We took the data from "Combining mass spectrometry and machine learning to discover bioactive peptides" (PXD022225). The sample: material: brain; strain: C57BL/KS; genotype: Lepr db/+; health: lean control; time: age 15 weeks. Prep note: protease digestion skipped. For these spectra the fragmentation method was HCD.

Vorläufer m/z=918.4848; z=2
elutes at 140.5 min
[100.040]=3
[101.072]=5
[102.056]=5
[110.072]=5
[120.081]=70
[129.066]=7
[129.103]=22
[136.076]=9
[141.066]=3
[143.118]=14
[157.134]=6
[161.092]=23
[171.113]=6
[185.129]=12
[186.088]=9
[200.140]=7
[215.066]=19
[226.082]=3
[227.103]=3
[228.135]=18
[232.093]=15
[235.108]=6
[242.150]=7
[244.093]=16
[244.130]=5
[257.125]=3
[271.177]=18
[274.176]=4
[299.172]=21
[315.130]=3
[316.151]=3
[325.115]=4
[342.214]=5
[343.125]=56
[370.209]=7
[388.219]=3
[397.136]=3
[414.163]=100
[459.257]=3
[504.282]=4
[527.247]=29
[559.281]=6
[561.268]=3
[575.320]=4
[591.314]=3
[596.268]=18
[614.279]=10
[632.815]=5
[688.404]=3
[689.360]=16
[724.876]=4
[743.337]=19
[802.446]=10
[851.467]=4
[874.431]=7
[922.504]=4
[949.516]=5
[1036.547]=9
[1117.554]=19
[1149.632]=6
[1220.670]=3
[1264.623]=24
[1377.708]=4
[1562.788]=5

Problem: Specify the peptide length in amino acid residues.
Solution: Length: 18 residues.

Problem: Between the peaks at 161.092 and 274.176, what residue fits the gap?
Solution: The separation is 113.084, consistent with leucine or isoleucine (L/I) at residue mass 113.084.

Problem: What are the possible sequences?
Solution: [Acetyl]-GDQALSFLKDFLAGGIAA
Chance of being right: 0.99

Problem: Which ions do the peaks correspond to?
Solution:
y2: 161.092
y3: 274.176
y5: 388.219
y6: 459.257
b1: 100.040
b2: 215.066
b3: 343.125
b4: 414.163
b5: 527.247
b6: 614.279
b8: 874.431
b10: 1117.554
b10++: 559.281
b11: 1264.623
b11++: 632.815
b12: 1377.708
b12++: 689.360
b13++: 724.876
b15: 1562.788
y16-H2O++: 802.446
b3-H2O: 325.115
b4-NH3: 397.136
b6-H2O: 596.268
b7-H2O: 743.337
a3: 315.130
AG internal: 129.066
GI-CO internal: 143.118
AL-CO internal: 157.134
GI internal: 171.113
AL internal: 185.129
AGG internal: 186.088
GGI internal: 228.135
SF internal: 235.108
LAG internal: 242.150
DQ internal: 244.093
KD internal: 244.130
LAGG internal: 299.172
FLKD internal: 504.282
imm. Q: 101.072
imm. F: 120.081